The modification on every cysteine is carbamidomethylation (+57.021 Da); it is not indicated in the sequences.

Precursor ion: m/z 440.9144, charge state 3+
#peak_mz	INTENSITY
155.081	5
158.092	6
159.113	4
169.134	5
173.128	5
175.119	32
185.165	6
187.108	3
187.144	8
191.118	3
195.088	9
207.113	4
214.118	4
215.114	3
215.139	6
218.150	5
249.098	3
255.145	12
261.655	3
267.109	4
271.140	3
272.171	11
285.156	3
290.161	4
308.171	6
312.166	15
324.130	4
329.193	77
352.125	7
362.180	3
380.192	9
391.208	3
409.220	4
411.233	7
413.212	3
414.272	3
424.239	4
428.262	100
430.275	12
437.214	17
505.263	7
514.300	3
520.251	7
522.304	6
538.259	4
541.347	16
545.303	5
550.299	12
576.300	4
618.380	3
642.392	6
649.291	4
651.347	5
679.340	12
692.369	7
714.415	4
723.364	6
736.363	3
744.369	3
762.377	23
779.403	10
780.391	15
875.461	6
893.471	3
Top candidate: LEHGLETLVGPR (firm)
Mods: none
Formula: C58H97N17O18
Calculated monoisotopic mass: 1319.7197 Da
Mass error: +1.2 ppm
Share of listed intensity explained: 72%
Backbone bonds with an ion: 9 of 11
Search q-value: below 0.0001
Protein match: Efflux ABC transporter, transmembrane ATP-binding protein (SPO3030, Q5LP22)
Species: Ruegeria pomeroyi
Measured neutral mass: 1319.721 Da
Order taken from the database: L1-H3
What each peak is: 155.081: int(GP) | 158.092: y1-NH3 | 175.119: y1 | 195.088: int(HG) | 215.139: a2 | 249.098: int(EH-H2O) | 255.145: y2-NH3 | 267.109: int(EH) | 272.171: y2 | 308.171: int(HGL) | 312.166: y3-NH3 | 324.130: int(EHG) | 329.193: y3 | 362.180: b3-H2O | 380.192: b3 | 409.220: a4 | 411.233: y4-NH3 | 428.262: y4 | 437.214: b4 | 522.304: a5 | 541.347: y5 | 550.299: b5 | 642.392: y6 | 651.347: a6 | 679.340: b6 | 762.377: b7-H2O | 780.391: b7 | 875.461: b8-H2O | 893.471: b8
Likely also present: VSFDVGVR, charge 2, m/z 439.74; its peaks: 187.108: b2 | 430.275: y4 | 545.303: y5 | 692.369: y6 | 779.403: y7

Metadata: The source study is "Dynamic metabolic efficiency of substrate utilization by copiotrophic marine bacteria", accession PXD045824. Species in the dataset: Alteromonas macleodii and Ruegeria pomeroyi DSS-3. Recorded for this sample: strain: DSS-3; material: cells; medium: glucose + acetate. Enzyme: trypsin. What were the spectra measured on? Orbitrap Fusion.